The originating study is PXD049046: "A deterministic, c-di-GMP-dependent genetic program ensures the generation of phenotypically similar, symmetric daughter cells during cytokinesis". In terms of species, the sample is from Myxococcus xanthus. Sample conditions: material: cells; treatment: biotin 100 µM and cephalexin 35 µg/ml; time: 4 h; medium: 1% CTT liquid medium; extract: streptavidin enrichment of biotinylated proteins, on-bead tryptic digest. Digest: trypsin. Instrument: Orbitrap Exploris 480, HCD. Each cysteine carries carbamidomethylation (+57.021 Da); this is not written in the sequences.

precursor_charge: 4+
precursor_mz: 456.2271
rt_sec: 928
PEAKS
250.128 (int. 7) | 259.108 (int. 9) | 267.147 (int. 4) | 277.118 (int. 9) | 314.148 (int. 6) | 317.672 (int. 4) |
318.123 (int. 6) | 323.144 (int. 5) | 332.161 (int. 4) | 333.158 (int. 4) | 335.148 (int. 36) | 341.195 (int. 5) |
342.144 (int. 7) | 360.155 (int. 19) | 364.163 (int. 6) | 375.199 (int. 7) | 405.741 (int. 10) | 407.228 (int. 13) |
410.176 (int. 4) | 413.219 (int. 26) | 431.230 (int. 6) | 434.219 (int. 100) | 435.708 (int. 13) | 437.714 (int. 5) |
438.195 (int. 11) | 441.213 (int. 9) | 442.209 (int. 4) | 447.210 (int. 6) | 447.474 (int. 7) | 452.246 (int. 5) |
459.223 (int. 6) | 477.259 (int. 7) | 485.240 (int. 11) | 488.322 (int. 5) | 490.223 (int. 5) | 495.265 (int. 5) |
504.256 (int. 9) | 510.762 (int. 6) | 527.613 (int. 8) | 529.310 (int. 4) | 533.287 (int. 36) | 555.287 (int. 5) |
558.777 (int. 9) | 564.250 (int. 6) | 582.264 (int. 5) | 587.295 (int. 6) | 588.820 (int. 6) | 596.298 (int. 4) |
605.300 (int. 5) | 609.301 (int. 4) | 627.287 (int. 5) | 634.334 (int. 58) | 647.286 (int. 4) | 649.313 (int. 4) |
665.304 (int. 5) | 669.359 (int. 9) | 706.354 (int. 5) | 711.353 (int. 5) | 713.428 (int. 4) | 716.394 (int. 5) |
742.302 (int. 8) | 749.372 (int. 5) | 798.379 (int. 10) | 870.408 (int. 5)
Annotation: {"314.148": "y5^2", "375.199": "y3", "435.708": "y7^2", "485.240": "y8^2", "490.223": "y4", "504.256": "b4", "558.777": "y9^2", "587.295": "b5-H2O", "605.300": "b5", "609.301": "y10^2", "627.287": "y5", "706.354": "b6", "870.408": "y7"}
Putative peptide: ARFETTFVKDHDEAR
P(correct): 0.99
Mods: none; Elemental formula: C79H120N24O26; Bonds covered: 8 of 14; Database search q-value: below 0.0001; Species: Myxococcus xanthus; Neutral mass: 1820.879 Da; Stretches of unproven order: A1-E4, K9-D10, E13-R15
Probable second peptide in the scan: NKPHVNIGTIGHVDHGK [z=4] - y3 341.195, b4 477.259, y5 555.287, y7 749.372